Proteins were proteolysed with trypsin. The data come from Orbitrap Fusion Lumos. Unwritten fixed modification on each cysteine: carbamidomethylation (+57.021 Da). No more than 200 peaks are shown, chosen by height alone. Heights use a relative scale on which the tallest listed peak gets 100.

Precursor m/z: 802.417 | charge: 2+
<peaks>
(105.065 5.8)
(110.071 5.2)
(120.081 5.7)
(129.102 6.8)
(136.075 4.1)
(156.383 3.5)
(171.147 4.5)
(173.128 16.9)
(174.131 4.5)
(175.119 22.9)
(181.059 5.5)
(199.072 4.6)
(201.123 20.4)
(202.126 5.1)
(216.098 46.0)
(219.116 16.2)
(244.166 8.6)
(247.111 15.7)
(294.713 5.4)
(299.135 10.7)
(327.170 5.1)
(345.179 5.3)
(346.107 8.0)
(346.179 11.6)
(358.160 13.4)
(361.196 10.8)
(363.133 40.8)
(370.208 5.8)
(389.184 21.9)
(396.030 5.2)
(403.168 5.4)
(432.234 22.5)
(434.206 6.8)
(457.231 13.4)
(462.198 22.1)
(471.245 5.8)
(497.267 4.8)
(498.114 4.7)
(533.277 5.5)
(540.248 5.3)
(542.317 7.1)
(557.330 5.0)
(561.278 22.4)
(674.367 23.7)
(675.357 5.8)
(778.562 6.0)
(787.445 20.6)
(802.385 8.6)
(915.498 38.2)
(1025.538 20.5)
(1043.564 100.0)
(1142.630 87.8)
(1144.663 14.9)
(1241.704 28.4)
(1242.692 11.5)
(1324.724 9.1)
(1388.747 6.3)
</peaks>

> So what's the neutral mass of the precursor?
Result 1602.819 Da; calc: (m/z − 1.00728) × 2.

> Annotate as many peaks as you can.
175.12 → y_1
361.20 → y_2
432.23 → y_3
674.37 → y_5
787.45 → y_6
915.50 → y_7
1142.63 → y_9
1241.70 → y_10
1388.75 → y_11
216.10 → b_2
363.13 → b_3
462.20 → b_4
561.28 → b_5
1043.56 → b_9
199.07 → b_2-NH3
299.14 → b_3-CH4SO
346.11 → b_3-NH3
1025.54 → b_9-H2O
434.21 → a_4
533.28 → a_5
219.12 → int(M[+15.9949]V-CO)
247.11 → int(M[+15.9949]V)
346.18 → int(M[+15.9949]VV)
370.21 → int(QQL)

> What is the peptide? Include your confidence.
1. SQM[+15.9949]VVQQLLEAWR	99%

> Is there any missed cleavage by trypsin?
It has none.